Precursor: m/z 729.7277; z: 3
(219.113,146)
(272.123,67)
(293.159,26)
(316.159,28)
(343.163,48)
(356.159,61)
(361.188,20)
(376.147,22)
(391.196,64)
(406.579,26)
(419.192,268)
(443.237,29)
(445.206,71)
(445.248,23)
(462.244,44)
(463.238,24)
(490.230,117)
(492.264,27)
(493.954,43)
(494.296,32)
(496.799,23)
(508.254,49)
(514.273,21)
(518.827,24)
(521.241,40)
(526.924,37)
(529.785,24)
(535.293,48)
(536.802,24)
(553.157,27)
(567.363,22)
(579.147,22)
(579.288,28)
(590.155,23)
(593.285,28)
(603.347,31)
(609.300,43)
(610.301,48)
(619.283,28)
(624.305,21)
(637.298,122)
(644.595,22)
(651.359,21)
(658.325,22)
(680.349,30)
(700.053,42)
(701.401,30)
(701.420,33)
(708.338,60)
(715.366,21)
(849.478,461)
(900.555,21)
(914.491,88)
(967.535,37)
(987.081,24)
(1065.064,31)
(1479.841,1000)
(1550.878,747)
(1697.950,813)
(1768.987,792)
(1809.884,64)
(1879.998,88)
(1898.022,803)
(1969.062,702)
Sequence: AFAEAFAPSLLRPDAVAVWR
Reliability: fairly high, 90%
Competing matches: none found
Calculated mass: 2186.1637 Da
Share of listed intensity explained: 81%
Backbone bonds with an ion: 8 of 19
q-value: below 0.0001
Taxon: Caulobacter vibrioides
Measured neutral mass: 2186.161 Da
Stretches of unproven order: A1-F2, P8-L11, R12-D14, A15-R20
What each peak is: 219.113 (b2), 272.123 (int(AEA)), 391.196 (a4), 419.192 (b4), 443.237 (y3-NH3), 490.230 (b5), 514.273 (y4-NH3), 535.293 (y9++), 567.363 (int(PSLLR)), 609.300 (a6), 619.283 (b6-H2O), 637.298 (b6), 701.401 (y6), 708.338 (b7), 849.478 (y15++), 1479.841 (y13), 1550.878 (y14), 1697.950 (y15), 1768.987 (y16), 1898.022 (y17), 1969.062 (y18)

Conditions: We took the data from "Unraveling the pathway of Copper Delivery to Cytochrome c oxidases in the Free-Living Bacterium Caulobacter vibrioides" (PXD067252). Taxon: Caulobacter vibrioides NA1000. Sample details: strain: NA1000; material: whole cells. Enzyme used for proteolysis: trypsin. The instrument in this experiment was timsTOF Pro.